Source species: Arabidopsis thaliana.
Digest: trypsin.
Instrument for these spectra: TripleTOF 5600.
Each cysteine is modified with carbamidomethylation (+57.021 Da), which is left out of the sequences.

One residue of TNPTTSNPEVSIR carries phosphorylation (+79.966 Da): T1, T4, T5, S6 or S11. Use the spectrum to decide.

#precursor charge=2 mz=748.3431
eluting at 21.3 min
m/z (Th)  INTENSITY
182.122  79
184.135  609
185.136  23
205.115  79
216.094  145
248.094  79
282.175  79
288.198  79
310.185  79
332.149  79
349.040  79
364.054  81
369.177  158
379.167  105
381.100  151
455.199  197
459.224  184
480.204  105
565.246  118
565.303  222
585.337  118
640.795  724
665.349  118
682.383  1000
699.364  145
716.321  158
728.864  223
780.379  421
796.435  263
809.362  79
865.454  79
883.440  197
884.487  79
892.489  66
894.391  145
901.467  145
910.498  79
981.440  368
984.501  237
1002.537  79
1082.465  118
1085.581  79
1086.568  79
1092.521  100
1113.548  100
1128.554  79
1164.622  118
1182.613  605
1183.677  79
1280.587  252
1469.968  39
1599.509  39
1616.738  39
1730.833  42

The modification is placed on S11, which gives TNPTTSNPEVS(+79.97)IR. The signal assigned to y3 at 455.199, b7 at 716.321 and y6 at 780.379 is compatible with S11 and not with S6. For y3 at 455.199, y6 at 780.379 and y8 at 981.440, S11 gives a match and placement on T5 gives none. The ions y3 at 455.199, y6 at 780.379 and y8 at 981.440 fit S11 and not T4.

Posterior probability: 0.99
Fragment annotation: 216.094 (b2), 288.198 (y2), 455.199 (y3), 585.337 (y5-H3PO4), 640.795 (y11(2+)), 682.383 (y6-H3PO4), 699.364 (prec-H3PO4(2+)), 716.321 (b7), 780.379 (y6), 796.435 (y7-H3PO4), 894.391 (y7), 981.440 (y8), 984.501 (y9-H3PO4), 1182.613 (y11-H3PO4), 1280.587 (y11)